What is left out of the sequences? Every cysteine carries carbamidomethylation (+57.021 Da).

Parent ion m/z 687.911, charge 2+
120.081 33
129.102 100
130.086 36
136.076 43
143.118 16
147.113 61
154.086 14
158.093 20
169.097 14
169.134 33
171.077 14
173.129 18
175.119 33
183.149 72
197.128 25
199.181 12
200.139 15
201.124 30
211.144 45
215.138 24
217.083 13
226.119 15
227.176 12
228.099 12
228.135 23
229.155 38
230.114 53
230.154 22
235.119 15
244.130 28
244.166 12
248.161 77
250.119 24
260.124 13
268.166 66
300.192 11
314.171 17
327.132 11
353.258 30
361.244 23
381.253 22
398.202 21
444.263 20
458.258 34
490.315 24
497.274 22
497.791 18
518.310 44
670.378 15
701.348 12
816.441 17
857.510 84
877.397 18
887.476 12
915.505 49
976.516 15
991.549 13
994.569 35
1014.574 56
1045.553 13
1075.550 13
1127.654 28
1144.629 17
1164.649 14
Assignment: PLGIHPSNVVITK
Probability: 99%
Modifications: none
Molecular formula: C63H107N17O17
Intensity explained: 57%
Cleavages seen: 9 of 12
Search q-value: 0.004
Termini: one end was not made by the enzyme
Peaks accounted for:
y1 147.113
y2 248.161
y3 361.244
y8 857.510
y9 994.569
y9²⁺ 497.791
b2 211.144
b3 268.166
b4 381.253
b5 518.310
b8 816.441
b9 915.505
b9²⁺ 458.258
b10 1014.574
b11 1127.654
y1-H2O 129.102
y1-NH3 130.086
a2 183.149
a4 353.258
a5 490.315
int IT-H2O 197.128
int IT 215.138
int HP 235.119
int PSNV 398.202
int PSNVV 497.274

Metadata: Taxonomy: Sporothrix sp. The digesting enzyme was trypsin. Spectra from Orbitrap Exploris 480, fragmentation method HCD.